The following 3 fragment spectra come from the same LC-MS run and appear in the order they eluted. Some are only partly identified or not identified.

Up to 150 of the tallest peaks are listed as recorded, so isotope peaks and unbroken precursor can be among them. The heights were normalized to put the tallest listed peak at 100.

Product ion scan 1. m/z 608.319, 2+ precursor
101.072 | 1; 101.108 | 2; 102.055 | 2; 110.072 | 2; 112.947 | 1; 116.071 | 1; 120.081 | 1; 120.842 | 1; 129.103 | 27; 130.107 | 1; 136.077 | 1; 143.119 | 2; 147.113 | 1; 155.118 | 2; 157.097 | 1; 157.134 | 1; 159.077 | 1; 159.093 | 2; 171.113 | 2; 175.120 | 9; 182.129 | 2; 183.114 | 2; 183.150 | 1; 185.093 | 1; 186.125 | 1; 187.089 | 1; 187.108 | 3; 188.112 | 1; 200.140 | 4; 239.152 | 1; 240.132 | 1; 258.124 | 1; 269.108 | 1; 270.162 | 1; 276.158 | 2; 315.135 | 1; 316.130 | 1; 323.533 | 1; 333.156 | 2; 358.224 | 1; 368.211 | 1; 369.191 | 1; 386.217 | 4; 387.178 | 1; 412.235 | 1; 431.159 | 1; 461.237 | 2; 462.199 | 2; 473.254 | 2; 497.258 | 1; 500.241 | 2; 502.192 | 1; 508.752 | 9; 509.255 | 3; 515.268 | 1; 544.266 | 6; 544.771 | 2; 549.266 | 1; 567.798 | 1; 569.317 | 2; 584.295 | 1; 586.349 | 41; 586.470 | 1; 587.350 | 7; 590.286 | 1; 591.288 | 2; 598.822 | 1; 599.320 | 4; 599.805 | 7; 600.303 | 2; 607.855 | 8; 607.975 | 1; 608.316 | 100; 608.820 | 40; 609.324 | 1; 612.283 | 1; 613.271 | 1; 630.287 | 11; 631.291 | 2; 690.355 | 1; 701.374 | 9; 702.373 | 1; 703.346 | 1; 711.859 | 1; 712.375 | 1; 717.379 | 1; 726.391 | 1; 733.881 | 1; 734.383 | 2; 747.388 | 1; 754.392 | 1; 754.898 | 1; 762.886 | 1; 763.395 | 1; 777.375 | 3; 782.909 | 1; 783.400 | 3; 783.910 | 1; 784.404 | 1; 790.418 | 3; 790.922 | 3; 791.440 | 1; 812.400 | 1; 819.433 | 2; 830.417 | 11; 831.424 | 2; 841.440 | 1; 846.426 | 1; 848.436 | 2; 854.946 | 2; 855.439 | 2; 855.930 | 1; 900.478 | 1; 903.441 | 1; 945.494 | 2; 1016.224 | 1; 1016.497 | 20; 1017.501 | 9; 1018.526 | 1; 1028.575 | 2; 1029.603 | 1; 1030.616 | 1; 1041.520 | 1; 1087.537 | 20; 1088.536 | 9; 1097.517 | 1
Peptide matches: unknown

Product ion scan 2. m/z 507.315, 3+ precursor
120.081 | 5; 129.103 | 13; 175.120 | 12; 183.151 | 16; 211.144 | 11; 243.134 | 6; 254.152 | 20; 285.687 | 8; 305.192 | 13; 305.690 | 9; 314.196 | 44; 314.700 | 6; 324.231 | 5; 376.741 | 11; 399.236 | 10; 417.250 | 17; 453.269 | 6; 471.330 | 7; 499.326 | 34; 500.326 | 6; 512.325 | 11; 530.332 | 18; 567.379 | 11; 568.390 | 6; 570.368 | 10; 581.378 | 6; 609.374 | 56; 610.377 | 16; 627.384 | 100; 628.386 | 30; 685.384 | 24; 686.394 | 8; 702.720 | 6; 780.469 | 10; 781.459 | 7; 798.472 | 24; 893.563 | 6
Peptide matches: unassigned

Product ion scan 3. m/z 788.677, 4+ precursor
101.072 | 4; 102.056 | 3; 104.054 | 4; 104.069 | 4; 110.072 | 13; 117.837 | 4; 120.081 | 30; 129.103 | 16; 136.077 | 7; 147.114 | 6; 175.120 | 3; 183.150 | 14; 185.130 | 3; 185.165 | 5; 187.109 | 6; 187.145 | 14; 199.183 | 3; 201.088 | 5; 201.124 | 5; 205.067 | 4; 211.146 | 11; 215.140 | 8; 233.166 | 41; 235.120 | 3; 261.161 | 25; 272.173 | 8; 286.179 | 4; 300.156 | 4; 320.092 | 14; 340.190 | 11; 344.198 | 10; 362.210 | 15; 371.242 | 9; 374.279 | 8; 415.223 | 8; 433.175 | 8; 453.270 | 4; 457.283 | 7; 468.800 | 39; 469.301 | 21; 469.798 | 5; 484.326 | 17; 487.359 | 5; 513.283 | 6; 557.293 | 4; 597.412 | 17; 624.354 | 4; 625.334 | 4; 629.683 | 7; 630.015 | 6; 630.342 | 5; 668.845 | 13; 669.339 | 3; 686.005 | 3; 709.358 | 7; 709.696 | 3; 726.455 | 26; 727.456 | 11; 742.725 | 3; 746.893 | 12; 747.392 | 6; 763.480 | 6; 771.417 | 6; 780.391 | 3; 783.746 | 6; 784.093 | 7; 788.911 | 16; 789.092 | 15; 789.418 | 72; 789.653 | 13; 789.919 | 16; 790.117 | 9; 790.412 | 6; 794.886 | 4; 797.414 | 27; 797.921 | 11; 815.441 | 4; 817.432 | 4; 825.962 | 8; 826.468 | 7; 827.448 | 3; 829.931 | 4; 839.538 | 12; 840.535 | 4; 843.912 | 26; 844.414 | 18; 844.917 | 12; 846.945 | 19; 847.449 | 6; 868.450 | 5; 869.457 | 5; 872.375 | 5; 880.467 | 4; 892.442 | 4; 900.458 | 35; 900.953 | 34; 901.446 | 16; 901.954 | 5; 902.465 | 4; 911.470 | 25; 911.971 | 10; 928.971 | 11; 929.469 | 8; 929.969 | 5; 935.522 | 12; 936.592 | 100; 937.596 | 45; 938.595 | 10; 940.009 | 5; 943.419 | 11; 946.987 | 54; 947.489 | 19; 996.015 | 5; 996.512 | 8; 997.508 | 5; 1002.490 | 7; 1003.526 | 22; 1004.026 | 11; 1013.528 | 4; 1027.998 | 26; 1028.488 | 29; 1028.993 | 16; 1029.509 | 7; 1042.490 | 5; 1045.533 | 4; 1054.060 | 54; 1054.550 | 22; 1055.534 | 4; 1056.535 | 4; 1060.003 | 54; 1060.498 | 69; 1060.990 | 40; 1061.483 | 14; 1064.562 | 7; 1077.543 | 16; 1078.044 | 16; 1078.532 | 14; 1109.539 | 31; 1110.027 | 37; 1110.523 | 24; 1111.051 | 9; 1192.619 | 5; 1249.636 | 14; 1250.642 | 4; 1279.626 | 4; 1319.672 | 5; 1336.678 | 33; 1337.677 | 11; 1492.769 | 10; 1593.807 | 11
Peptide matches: not identified

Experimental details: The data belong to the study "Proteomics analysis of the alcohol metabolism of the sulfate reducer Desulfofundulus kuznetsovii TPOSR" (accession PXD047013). In terms of species, the sample is from Desulfofundulus sp. TPOSR. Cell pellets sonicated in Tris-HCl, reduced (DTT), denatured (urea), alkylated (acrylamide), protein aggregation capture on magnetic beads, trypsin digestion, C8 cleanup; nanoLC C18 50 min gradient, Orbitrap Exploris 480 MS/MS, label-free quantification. Conditions of this sample: strain: TPOSR (DSM 110707); genome: GCF_011393055.1; material: cells; treatment: lactate (20 mM) as electron donor; time: mid-exponential phase. Digestion of the proteins employed trypsin. These are HCD spectra acquired on Orbitrap Exploris 480.